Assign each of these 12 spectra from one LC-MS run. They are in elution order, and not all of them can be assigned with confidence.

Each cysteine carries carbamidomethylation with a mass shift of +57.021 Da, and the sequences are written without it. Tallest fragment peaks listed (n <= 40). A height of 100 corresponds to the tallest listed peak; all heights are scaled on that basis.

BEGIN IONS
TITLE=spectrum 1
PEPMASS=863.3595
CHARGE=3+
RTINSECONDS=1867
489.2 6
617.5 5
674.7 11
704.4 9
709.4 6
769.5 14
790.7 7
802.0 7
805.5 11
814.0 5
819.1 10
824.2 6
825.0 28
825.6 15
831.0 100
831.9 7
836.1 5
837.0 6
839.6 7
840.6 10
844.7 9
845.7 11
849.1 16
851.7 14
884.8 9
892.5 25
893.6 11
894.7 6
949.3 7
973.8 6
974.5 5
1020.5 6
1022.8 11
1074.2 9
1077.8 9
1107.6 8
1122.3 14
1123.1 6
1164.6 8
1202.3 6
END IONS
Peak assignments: y4 (489.2), y7 +SGA (704.4), y8 +T (805.5), y9 +S (892.5), y10 +Q (1020.5), y11 +S (1107.6), y12 +G (1164.6), y14^2 +PS (674.7), y19^2 (1022.8), y21^2 +AQ (1122.3), y22^2 +C (1202.3), b15^2 (849.1), y15-H3PO4^2 (709.4), y17-H3PO4^2 (844.7), y19-H3PO4^2 (973.8), parent-H3PO4^3 (831.0)
Call: ANCAQEENRS[+79.9663]PSGSQSTSGAWGAR
Match probability: 0.80
Lower-ranked matches: ANCAQEENRSPS[+79.9663]GSQSTSGAWGAR, 0.15
Observed mass: 2587.057 Da

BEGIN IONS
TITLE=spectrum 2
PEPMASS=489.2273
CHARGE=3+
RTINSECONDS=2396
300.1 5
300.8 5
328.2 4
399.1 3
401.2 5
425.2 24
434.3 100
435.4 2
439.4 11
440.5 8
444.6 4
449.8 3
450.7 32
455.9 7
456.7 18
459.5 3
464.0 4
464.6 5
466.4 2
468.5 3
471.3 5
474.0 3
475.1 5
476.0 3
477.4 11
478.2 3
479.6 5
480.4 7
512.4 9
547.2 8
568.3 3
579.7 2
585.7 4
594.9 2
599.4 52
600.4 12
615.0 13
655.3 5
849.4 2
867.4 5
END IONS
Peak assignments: y3 +PER (401.2), y4 +S[+79.9663] (568.3), y5^2 +S (328.2), y7 +PD (867.4), y7^2 (434.3), b4 (512.4), b5 +S (599.4), b8^2 +PDS (449.8), y7-H2O^2 (425.2), parent-H3PO4^3 (456.7), b5 13C (600.4)
Call: RLEISPDSS[+79.9663]PER
Match probability: 0.95
Precursor error: -0.6 ppm | Backbone bonds with an ion: 5 of 11 | Observed mass: 1464.660 Da

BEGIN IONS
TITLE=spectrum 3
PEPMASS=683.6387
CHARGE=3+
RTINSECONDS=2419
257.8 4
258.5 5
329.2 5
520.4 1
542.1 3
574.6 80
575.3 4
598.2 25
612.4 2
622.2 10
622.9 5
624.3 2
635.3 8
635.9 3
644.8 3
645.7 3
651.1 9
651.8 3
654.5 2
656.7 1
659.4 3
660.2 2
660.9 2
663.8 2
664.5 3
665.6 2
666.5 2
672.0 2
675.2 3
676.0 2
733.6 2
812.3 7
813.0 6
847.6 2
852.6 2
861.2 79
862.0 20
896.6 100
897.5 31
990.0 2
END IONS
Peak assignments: y15^2 (861.2), y15^3 (574.6), y16^2 +A (896.6), y16^3 (598.2), b3 +AWA (329.2), y11-H3PO4^2 (635.9), y16-H3PO4^2 (847.6), b13-H3PO4^2 (663.8), parent-H3PO4^3 (651.1)
Call: AWAPPASSM[+15.9949]ADRS[+79.9663]PQPQR
Match probability: 0.60
Lower-ranked matches: AWAPPAS[+79.9663]SM[+15.9949]ADRSPQPQR, 0.15; AWAPPASS[+79.9663]M[+15.9949]ADRSPQPQR, 0.10
Observed mass: 2047.894 Da

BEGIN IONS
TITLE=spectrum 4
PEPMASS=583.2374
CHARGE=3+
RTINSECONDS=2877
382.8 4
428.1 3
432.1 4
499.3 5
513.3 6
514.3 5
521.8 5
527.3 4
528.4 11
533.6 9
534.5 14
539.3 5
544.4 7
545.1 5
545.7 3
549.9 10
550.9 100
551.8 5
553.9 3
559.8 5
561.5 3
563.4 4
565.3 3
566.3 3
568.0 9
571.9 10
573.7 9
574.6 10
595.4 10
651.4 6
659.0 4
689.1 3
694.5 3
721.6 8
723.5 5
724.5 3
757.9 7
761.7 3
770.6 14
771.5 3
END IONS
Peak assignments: y4 (595.4), y5 +Q (723.5), y11^2 (770.6), b5 (566.3), y11-H3PO4^2 (721.6), b7-H3PO4^2 (382.8), b9-H3PO4^2 (528.4), parent-H3PO4^3 (550.9), y5 13C (724.5)
Call: AHYGHS[+79.9663]EYQYAWR
Match probability: 0.85
Lower-ranked matches: AHYGHSEY[+79.9663]QYAWR, 0.05
Precursor error: -2.1 ppm | Backbone bonds with an ion: 4 of 12 | Observed mass: 1746.690 Da

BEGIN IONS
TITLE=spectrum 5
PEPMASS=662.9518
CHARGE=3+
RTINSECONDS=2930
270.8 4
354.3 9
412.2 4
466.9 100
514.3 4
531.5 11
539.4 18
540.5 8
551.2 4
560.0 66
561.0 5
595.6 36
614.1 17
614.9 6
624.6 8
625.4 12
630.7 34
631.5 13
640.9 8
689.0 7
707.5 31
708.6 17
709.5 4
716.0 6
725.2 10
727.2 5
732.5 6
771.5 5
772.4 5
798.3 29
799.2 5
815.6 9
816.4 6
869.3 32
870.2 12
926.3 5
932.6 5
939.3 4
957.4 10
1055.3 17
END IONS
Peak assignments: y5 (539.4), y7 +PA (707.5), y9 +PQ (932.6), y9^2 (466.9), y10^2 +E (531.5), y11^2 +G (560.0), y12^2 +A (595.6), y16^2 (815.6), b6 (727.2), b7 +A (798.3), b8 +A (869.3), b9 +G (926.3), b10 +E (1055.3), b14^2 (725.2), b5-H3PO4 (514.3), b10-H3PO4 (957.4), b14-H2O^2 (716.0), y3-NH3 or y7^2 (354.3), parent-H3PO4^3 (630.7), y5 13C (540.5), y7 13C (708.6), b7 13C (799.2), b8 13C (870.2)
Call: [+42.0106]-ADES[+79.9663]SDAAGEPQPAPAPVR
Match probability: 0.80
Lower-ranked matches: [+42.0106]-ADESS[+79.9663]DAAGEPQPAPAPVR, 0.20
Observed mass: 1985.834 Da

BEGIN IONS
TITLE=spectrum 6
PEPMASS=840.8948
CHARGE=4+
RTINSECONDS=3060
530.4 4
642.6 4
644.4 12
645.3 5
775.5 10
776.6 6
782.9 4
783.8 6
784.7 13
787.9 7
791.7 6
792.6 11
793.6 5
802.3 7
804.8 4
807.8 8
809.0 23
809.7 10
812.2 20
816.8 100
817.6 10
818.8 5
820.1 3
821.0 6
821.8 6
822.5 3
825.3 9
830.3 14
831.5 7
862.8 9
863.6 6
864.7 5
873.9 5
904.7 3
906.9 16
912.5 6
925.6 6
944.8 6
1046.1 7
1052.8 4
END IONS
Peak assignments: y6 (530.4), y8 +GG (644.4), y9 +M (775.5), y18^2 (904.7), b23^3 (825.3), b20-H3PO4^2 (1052.8), y25^3 or b24^3 (862.8), parent-H3PO4^4 (816.8), y8 13C (645.3)
Call: GAPPAREPELS[+79.9663]HSGSERPEHTGLLMGGPSGGGR
Match probability: 0.25
Lower-ranked matches: GAPPAREPELSHSGS[+79.9663]ERPEHTGLLMGGPSGGGR, 0.25; GAPPAREPELSHS[+79.9663]GSERPEHTGLLMGGPSGGGR, 0.25; GAPPAREPELSHSGSERPEHT[+79.9663]GLLMGGPSGGGR, 0.10
Observed mass: 3359.550 Da

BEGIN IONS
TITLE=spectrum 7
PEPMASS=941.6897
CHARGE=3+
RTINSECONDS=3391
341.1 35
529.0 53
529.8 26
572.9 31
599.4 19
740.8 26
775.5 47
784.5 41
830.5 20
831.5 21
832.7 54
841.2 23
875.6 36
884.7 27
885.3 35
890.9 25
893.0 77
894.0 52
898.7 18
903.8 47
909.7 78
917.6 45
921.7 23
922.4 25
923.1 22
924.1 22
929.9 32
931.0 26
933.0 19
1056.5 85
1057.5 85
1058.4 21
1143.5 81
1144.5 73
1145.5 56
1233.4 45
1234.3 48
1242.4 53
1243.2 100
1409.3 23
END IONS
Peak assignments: y4 (599.4), y6 +AC (830.5), y8 +PE (1056.5), y8^2 (529.0), y9 +S (1143.5), y21^2 (1242.4), b4 (341.1), b14^2 (740.8), b15^2 +S (784.5), b16^2 +L (841.2), b17^2 +S (884.7), b18^2 +P (933.0), b15-H2O^2 (775.5), b17-H2O^2 (875.6), y9 13C (1144.5)
Call: GGPEPPAS[+79.9663]SEM[+15.9949]DDNSLSPEACYECK
Match probability: 0.60
Lower-ranked matches: GGPEPPASS[+79.9663]EM[+15.9949]DDNSLSPEACYECK, 0.30
Observed mass: 2822.047 Da

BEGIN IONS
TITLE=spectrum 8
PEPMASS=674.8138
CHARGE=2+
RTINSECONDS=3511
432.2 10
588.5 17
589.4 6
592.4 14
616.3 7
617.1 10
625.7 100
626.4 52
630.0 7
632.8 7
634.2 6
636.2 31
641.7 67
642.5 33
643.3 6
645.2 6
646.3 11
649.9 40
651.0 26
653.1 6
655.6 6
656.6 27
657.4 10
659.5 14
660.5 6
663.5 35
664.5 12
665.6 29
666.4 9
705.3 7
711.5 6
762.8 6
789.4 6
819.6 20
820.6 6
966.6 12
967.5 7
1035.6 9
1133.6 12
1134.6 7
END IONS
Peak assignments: y6 (592.4), y7 +A (663.5), y9 +GV (819.6), y10 +F (966.6), y11 +S[+79.9663] (1133.6), y7-NH3 (646.3), y11-H3PO4 (1035.6), b4-H3PO4 (432.2), b6-H3PO4 (588.5), b7-H3PO4 (659.5), parent-H3PO4^2 (625.7), parent-H2O^2 (665.6), b6-H3PO4 13C (589.4), b7-H3PO4 13C (660.5), y7 13C (664.5), y9 13C (820.6), y10 13C (967.5), y11 13C (1134.6)
Call: SQS[+79.9663]FGVASASSIK
Match probability: 0.70
Lower-ranked matches: S[+79.9663]QSFGVASASSIK, 0.30
Observed mass: 1347.613 Da

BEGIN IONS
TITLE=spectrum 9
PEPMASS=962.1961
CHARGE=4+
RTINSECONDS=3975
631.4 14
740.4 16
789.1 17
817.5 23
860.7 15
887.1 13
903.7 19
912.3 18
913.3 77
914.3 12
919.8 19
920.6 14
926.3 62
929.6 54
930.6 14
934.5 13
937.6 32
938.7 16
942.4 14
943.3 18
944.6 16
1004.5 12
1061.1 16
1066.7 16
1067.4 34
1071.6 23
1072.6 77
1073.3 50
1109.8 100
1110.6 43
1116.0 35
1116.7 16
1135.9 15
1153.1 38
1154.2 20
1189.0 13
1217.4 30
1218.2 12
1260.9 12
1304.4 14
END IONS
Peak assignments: y9 (942.4), y15^2 (789.1), y16^2 +G (817.5), y20^2 (1004.5), y21^2 +L (1061.1), y22^2 +P (1109.8), y23^2 +S (1153.1), y24^2 +A (1189.0), y25^2 +G (1217.4), y26^2 +S (1260.9), y27^2 +S (1304.4), y33^3 (1072.6), b6 (631.4), b9 +PSQ (943.3), b10 +Q (1071.6), b24^2 (1135.9), b19^2 or y29-H2O^3 (919.8), parent-H3PO4^4 (937.6)
Call: ANSTQEPSQQPASSGASPLSASEGPES[+79.9663]PGSSRPSVAGLR
Match probability: 0.85
Precursor error: +1.4 ppm | Backbone bonds with an ion: 14 of 38 | Observed mass: 3844.755 Da

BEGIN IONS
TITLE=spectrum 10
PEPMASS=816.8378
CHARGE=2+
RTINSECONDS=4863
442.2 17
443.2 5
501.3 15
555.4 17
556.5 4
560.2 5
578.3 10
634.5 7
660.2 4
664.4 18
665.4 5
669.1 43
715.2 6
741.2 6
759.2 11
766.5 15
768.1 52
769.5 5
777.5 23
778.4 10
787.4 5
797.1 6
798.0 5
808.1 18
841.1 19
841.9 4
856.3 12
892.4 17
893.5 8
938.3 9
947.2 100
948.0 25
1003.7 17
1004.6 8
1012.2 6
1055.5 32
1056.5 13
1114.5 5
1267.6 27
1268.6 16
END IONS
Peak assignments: y3 +YYR (501.3), y4 +Y (664.4), y5 +L (777.5), y6 +D (892.4), y7 +Y (1055.5), y9 +PD (1267.6), y9^2 (634.5), y11^2 +PS[+79.9663] (766.5), b5 (578.3), b6 +Y (741.2), b7 +D (856.3), y10-H3PO4^2 (669.1), b5-H2O (560.2), b9-H2O (1114.5), parent-H3PO4^2 (768.1), parent-H2O^2 (808.1), y4 13C (665.4), y5 13C (778.4), y6 13C (893.5), y7 13C (1056.5), y9 13C (1268.6)
Call: TPS[+79.9663]PDYDLYYYR
Match probability: 0.95
Precursor error: +4.0 ppm | Backbone bonds with an ion: 7 of 11 | Observed mass: 1631.661 Da

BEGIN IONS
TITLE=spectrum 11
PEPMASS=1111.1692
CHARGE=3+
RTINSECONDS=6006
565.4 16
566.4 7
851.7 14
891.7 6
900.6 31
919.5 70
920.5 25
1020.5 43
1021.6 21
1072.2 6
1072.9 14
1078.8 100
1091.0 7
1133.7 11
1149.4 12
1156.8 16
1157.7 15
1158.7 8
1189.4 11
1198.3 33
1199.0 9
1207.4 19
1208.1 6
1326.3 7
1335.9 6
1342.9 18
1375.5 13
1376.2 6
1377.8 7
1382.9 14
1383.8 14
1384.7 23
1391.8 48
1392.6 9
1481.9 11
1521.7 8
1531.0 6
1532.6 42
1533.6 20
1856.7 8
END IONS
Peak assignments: y5 (565.4), y8 +PEQ (919.5), y9 +T (1020.5), y10 +L (1133.7), y12 +PF (1377.8), y16^2 (900.6), y26^2 (1391.8), b15 (1532.6), b22^2 (1156.8), b23^2 +T (1207.4), y16-H2O^2 (891.7), b19-H3PO4 (1856.7), b21-H2O^2 (1091.0), b23-H2O^2 (1198.3), b27-H3PO4^2 (1383.8), b29-H3PO4^2 (1481.9), b29-H2O^2 (1521.7), y16-H3PO4^2 or y15^2 (851.7), y26-H3PO4^2 or y25^2 (1342.9), parent-H3PO4^3 (1078.8), y5 13C (566.4), y8 13C (920.5), y9 13C (1021.6), b15 13C (1533.6)
Call: FSMAIPSHEDSGSGEPTGS[+79.9663]PFLTPEQPPVPR
Match probability: 0.70
Lower-ranked matches: FSMAIPSHEDSGSGEPT[+79.9663]GSPFLTPEQPPVPR, 0.15
Observed mass: 3330.486 Da

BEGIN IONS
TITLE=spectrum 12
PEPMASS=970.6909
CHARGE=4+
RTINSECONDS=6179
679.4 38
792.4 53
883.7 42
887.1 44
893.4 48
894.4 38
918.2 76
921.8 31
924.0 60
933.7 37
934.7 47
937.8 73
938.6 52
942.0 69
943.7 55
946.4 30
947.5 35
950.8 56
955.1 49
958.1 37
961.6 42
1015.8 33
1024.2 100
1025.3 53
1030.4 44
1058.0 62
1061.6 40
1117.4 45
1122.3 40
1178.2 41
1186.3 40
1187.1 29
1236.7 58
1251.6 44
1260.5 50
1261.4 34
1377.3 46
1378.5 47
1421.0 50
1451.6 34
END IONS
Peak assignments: y5 (679.4), y6 +I (792.4), y7 +T (893.4), y17^2 (1058.0), y18^2 +Q (1122.3), y20^2 +FE (1260.5), y22^2 +SM[+15.9949] (1377.3), b23^3 (924.0), b24^2 +A (1421.0), b26^3 +FT (1030.4), parent-H3PO4^4 (946.4)
Call: RIEGGSS[+79.9663]NVFSM[+15.9949]FEQTQIQEFKEAFTIM[+15.9949]DQNR
Match probability: 0.35
Lower-ranked matches: RIEGGS[+79.9663]SNVFSM[+15.9949]FEQTQIQEFKEAFTIM[+15.9949]DQNR, 0.35; RIEGGSSNVFS[+79.9663]M[+15.9949]FEQTQIQEFKEAFTIM[+15.9949]DQNR, 0.20
Observed mass: 3878.734 Da

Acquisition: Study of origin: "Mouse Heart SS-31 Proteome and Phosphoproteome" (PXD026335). The sample comes from Mus musculus. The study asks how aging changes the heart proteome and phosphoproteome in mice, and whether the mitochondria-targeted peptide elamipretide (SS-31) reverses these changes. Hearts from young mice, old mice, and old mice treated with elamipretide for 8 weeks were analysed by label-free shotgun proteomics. The sample: material: heart; extract: phosphopeptide enrichment (Fe-IMAC); method: LTQ Orbitrap Velos, CID ion trap MS/MS. Protease used: trypsin. Dissociation method: CID. Low-resolution MS/MS; allow 0.5 m/z on fragment masses.